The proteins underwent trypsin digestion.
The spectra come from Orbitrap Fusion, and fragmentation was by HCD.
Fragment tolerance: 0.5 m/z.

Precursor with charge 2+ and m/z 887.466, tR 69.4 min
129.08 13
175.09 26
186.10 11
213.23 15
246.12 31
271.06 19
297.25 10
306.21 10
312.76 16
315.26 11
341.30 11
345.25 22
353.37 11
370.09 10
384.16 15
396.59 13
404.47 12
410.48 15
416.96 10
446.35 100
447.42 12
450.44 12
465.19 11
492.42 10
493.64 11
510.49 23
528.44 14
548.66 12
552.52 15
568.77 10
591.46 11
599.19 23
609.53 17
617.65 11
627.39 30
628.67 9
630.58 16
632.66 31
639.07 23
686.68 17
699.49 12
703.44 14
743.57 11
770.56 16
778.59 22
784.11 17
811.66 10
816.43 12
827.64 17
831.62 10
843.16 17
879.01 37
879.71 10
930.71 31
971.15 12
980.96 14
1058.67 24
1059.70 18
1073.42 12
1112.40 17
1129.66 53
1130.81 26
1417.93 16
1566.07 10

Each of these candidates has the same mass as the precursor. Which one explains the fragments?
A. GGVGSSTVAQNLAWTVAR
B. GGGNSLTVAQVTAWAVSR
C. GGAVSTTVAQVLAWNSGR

A: GGVGSSTVAQNLAWTVAR. In terms of matched b and y ions, the counts are 11 for A, 2 for B and 3 for C.

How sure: near certain
Labelled peaks:
- y1, 175.09
- a3, 186.10
- y2, 246.12
- b4, 271.06
- y3, 345.25
- y4, 446.35
- y4 isotope, 447.42
- b7-H2O, 528.44
- b8-H2O, 627.39
- y5, 632.66
- y6, 703.44
- y7, 816.43
- y8, 930.71
- y9, 1058.67
- y9 isotope, 1059.70
- y10, 1129.66
- y10 isotope, 1130.81